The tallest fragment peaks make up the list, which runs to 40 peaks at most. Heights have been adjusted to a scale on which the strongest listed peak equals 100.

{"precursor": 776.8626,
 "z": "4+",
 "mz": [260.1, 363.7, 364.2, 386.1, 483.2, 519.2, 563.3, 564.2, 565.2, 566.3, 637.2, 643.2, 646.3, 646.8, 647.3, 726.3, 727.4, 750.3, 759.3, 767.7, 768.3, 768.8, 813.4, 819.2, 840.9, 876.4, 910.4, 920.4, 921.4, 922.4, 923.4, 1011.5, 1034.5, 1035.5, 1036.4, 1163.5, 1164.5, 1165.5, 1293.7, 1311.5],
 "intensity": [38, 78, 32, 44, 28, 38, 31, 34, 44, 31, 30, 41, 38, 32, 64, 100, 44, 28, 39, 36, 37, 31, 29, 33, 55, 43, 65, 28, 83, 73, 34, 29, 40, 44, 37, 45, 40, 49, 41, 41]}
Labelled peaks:
y6: 726.3
y6^2+: 363.7
y7 +S: 813.4
y8 +P: 910.4
y9 +T: 1011.5
y22^2+: 1311.5
b3 +C(cam)PQ: 386.1
b4 +P: 483.2
b5 +C(cam): 643.2
b13^2+ or b7-H2O: 819.2
y6 M+1: 727.4
Sequence: C(cam)PQPC(cam)PPQQC(cam)QQKYPPVTPSPPC(cam)QPK [probable, 90%]
Elemental formula: C133H206N38O40S4
Monoisotopic mass: 3103.4136 Da
Precursor error: +2.5 ppm
Cleavages seen: 7 of 25
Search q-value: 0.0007
Neutral mass: 3103.421 Da
Residues the ladder does not order: C1-Q3, P6-V17, P21-K26

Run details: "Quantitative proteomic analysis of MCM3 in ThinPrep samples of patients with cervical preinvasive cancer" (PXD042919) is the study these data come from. Sample species: Homo sapiens. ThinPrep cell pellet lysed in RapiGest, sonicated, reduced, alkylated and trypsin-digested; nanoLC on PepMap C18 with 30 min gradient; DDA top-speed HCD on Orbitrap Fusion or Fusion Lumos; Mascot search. Conditions of this sample: material: cervical cytology cells (ThinPrep liquid-based sample); method: Orbitrap Fusion Lumos, DDA. Proteolysis: trypsin. Expect fragment mass errors of up to 0.5 m/z.